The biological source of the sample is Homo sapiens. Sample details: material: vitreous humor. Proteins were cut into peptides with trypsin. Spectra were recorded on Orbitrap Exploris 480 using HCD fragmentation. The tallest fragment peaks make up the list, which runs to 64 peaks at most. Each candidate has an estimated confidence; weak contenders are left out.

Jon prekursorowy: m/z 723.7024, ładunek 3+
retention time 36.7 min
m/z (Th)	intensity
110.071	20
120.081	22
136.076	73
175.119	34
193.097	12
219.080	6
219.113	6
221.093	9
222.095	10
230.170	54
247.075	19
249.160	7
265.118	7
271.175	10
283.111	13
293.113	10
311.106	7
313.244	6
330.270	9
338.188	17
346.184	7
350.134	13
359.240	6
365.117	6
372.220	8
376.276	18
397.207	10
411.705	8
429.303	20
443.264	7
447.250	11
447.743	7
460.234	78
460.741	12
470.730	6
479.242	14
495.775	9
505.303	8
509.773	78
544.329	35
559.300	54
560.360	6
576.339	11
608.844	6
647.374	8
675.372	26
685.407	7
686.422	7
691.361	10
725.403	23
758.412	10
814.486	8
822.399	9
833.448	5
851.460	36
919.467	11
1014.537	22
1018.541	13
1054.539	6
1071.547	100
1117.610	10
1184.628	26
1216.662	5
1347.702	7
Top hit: MDAK[+229.1629]M[+15.9949]YLGYEYVTAIR
Confidence: almost certain
Other candidates: none
Molecular formula: C95[13C]4H154N21[15N]O28S2
Monoisotopic mass: 2168.0849 Da
Matched intensity: 48%
Protein: Serotransferrin (TF, P02787)
Protein positions: 328-343
Residues whose order the peaks leave open: M1-D2, A3-K4, E10-T13, A14-I15
Fragment annotation: 175.119 = y1, 359.240 = y3, 851.460 = y7, 1014.537 = y8, 1071.547 = y9, 1184.628 = y10, 1347.702 = y11, 247.075 = b2, 675.372 = b4, 338.188 = b4²⁺, 822.399 = b5, 411.705 = b5²⁺, 271.175 = y2-NH3, 443.264 = y4-NH3, 833.448 = y7-H2O, 219.080 = a2, 647.374 = a4, 350.134 = GYE internal, 544.329 = DAK[+229.1629] internal, 576.339 = AK[+229.1629]M[+15.9949] internal, 691.361 = DAK[+229.1629]M[+15.9949] internal, 136.076 = imm Y, 230.170 = tag ion